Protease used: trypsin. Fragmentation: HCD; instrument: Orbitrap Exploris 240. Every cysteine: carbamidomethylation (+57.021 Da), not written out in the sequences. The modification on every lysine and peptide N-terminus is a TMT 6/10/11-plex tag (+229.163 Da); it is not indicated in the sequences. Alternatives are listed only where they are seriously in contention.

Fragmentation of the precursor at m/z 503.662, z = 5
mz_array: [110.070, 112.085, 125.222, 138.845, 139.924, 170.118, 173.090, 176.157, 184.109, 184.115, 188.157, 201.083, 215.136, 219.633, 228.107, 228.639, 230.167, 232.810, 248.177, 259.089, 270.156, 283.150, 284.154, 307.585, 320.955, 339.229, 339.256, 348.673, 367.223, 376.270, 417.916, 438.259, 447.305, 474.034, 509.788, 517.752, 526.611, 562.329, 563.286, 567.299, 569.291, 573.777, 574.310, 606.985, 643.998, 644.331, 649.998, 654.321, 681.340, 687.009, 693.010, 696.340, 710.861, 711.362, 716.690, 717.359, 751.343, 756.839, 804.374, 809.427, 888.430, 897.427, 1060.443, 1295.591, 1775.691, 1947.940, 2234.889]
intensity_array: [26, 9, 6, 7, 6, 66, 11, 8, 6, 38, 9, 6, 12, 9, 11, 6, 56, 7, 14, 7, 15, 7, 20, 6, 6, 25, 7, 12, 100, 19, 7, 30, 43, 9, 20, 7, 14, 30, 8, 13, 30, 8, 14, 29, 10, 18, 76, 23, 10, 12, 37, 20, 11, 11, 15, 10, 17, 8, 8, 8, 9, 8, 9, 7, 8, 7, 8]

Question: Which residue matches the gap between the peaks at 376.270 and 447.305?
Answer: The distance between the peaks is 71.035, which fits the residue mass of alanine (A), 71.037.

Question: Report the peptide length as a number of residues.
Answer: Peptide length = 17 residues.

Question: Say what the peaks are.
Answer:
367.223 → b(1)
649.998 → y(14)^3
230.167 → tag ion
447.305 → y(2)
184.115 → b(1)^2
693.010 → y(15)^3
569.291 → y(12)^3
438.259 → b(2)
562.329 → y(3)
606.985 → y(13)^3
110.070 → H immonium
339.229 → a(1)
654.321 → y(9)^2
509.788 → y(7)^2
284.154 → b(3)^2
696.340 → b(4)
376.270 → y(1)
716.690 → y(16)^3
574.310 → y(8)^2
567.299 → b(3)
348.673 → b(4)^2
711.362 → y(10)^2 13C
173.090 → internal-AE-CO
710.861 → y(10)^2
219.633 → b(2)^2
112.085 → R-NH3 immonium
809.427 → b(5)
259.089 → internal-EE
201.083 → internal-AE

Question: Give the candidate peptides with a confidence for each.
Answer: HAEELERLCESNRVDAK [99%]

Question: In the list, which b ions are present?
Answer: b1, b2, b3, b4 and b5.

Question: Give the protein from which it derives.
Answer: Signal recognition particle subunit SRP68 (Srp68, Q8BMA6), residues 164 to 180.